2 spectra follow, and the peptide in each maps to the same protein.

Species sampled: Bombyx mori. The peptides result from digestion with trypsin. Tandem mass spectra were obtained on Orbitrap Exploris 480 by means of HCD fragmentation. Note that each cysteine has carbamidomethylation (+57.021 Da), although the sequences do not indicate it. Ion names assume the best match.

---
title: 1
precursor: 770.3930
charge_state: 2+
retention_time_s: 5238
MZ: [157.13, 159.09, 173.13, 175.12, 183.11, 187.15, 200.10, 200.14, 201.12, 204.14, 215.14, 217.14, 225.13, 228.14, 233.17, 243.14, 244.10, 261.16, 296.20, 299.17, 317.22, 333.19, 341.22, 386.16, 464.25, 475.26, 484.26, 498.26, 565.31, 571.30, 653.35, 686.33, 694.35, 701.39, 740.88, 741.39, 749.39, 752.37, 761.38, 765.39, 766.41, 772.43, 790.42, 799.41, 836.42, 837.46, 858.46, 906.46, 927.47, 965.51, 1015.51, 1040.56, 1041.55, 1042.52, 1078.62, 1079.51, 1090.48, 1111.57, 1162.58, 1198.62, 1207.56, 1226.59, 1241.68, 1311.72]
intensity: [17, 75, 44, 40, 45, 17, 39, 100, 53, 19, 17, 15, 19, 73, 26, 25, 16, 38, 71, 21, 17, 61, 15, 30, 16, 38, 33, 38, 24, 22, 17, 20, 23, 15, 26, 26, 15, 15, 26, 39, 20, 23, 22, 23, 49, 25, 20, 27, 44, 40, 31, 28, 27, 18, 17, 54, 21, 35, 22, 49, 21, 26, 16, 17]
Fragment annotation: 204.14: y2 +GK; 317.22: y3 +L; 464.25: y4 +M[+15.9949]; 565.31: y5 +T; 694.35: y6 +E; 765.39: y7 +A; 836.42: y8 +A; 1079.51: y10 +NE; 1226.59: y11 +F; 201.12: b2 +VT; 772.43: y8-64; 1015.51: y10-64; 1162.58: y11-64; 183.11: b2-18; 296.20: b3-18; 173.13: a2
Sequence: VTLFNEAAETM[+15.9949]LGK (0.99)

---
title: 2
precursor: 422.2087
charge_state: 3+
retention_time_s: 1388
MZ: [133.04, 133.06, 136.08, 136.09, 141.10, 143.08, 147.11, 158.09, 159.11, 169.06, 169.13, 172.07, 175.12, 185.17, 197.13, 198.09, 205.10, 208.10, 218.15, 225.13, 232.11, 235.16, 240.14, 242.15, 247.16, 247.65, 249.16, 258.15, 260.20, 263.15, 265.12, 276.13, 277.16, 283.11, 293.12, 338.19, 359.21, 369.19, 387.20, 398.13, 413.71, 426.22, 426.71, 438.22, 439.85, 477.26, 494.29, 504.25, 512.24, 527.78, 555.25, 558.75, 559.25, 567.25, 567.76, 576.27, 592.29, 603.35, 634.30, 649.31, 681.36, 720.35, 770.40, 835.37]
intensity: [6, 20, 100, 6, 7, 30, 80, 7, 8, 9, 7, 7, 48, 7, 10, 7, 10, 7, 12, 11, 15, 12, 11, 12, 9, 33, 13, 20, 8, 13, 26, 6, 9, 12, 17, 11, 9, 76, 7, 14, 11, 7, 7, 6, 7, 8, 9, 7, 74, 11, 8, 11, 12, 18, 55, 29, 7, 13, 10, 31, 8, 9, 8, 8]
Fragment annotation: 175.12: y1 +R; 338.19: y2 +Y; 494.29: y3 +R; 247.65: y3(2+); 369.19: y6(2+) +AGD; 426.71: y7(2+) +D; 512.24: y9(2+) +GN; 576.27: y10(2+) +Q; 242.15: b2 +IQ; 158.09: y1-17; 477.26: y3-17; 592.29: y4-17; 649.31: y5-17; 720.35: y6-17; 567.76: y10-17(2+); 225.13: b2-17; 172.07: GN internal; 136.08: imm Y
Sequence: IQGNDAGDRYR (0.99)

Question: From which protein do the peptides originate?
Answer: Replication protein A subunit (BmRPA1, Q5TLD3).

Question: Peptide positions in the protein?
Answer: IQGNDAGDRYR (32-42), VTLFNEAAETMLGK (509-522).

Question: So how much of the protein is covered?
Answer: 4%, that is 25 of 598 residues.